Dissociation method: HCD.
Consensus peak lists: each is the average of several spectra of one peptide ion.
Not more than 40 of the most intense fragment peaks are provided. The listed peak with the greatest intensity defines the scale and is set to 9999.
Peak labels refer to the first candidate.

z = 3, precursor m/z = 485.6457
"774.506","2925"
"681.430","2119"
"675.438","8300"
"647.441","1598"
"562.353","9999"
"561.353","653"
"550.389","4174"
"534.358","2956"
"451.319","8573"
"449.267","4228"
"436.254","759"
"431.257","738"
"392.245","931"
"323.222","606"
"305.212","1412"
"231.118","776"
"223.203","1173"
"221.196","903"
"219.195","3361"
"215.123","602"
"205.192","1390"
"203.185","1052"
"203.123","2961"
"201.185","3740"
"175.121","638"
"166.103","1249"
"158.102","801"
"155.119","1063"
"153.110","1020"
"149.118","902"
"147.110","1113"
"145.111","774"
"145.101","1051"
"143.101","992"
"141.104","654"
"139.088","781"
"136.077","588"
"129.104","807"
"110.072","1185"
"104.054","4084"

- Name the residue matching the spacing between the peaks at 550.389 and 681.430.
  Observed 131.041, residue mass 131.040, matched to methionine (M).

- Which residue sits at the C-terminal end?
  Lysine, i.e. K.

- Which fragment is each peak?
  104.054: Imm-M, 203.123: internal VM-CO, 231.118: internal VM, 305.212: whole tag, 392.245: b1, 431.257: b2-H2O, 449.267: b2, 451.319: y1, 534.358: a3, 550.389: y2, 562.353: b3, 647.441: a4, 675.438: b4, 681.430: y3, 774.506: b5

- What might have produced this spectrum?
  (itraq8)-SGLLVMVK(itraq8) [0.99]

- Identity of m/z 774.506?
  What appears at m/z 774.506 is b5, namely the first 5 residues (SGLLV), charge 1+.

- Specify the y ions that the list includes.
  y1, y2 and y3.

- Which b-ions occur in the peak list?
  b1, b2, b3, b4 and b5.